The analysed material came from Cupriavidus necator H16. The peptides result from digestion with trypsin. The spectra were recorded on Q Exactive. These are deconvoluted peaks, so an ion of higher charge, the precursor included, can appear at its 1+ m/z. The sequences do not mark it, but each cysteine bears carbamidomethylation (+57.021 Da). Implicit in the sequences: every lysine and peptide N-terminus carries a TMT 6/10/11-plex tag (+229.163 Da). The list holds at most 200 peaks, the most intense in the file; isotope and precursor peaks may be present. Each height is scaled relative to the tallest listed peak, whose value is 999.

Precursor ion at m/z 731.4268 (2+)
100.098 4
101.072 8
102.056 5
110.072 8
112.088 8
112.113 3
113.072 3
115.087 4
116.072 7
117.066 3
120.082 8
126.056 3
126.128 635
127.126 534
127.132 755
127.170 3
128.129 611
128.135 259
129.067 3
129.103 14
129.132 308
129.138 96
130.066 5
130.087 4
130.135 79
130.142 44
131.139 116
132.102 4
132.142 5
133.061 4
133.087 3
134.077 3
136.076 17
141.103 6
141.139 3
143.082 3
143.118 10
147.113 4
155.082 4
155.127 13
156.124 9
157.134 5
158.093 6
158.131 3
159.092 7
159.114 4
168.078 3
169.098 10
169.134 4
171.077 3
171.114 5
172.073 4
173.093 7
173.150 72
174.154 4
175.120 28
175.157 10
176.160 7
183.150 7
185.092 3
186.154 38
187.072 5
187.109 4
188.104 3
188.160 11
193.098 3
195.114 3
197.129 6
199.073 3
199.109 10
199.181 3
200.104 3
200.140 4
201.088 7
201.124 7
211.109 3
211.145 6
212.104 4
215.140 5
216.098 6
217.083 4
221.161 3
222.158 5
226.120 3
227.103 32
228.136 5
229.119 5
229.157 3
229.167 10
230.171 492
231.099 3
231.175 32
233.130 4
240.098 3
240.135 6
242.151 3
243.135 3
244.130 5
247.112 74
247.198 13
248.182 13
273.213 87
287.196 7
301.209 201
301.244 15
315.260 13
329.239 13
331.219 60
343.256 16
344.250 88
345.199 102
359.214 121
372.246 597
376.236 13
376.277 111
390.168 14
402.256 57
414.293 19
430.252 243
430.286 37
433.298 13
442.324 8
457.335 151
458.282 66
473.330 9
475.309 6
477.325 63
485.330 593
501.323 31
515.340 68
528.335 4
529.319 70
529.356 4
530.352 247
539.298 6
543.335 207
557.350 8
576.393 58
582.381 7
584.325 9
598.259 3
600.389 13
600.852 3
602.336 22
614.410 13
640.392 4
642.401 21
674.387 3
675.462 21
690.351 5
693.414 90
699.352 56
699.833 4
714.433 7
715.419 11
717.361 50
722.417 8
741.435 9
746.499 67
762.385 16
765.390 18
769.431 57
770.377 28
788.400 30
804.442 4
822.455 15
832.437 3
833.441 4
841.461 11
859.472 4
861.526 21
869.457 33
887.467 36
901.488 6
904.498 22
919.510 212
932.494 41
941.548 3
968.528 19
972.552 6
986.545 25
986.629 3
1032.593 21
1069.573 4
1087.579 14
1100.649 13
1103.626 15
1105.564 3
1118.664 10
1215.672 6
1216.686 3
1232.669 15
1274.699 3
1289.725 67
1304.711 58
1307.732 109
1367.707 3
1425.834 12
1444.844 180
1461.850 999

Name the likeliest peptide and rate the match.
EALPEYPGK [90%]

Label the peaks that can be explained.
reporter ion: 127.132
reporter ion: 126.128
reporter ion: 128.129
reporter ion: 127.126
intact tag: 230.171
reporter ion: 129.132
reporter ion: 128.135
y3: 530.352
b2: 430.252
y6: 919.510
b3: 543.335
b1: 359.214
reporter ion: 131.139
y1: 376.277
reporter ion: 129.138
y4: 693.414
reporter ion: 130.135
a3: 515.340
a1: 331.219
b5: 769.431
a2: 402.256
reporter ion: 130.142
b6: 932.494
intact tag+i: 231.175
a6: 904.498
y7: 1032.593
imm Y: 136.076
y5: 822.455
y8: 1103.626
internal PEY: 390.168
y2: 433.298
a5: 741.435
parent-H2O(2+): 722.417
reporter ion+i: 132.142
imm E: 102.056
b4: 640.392
y5-H2O: 804.442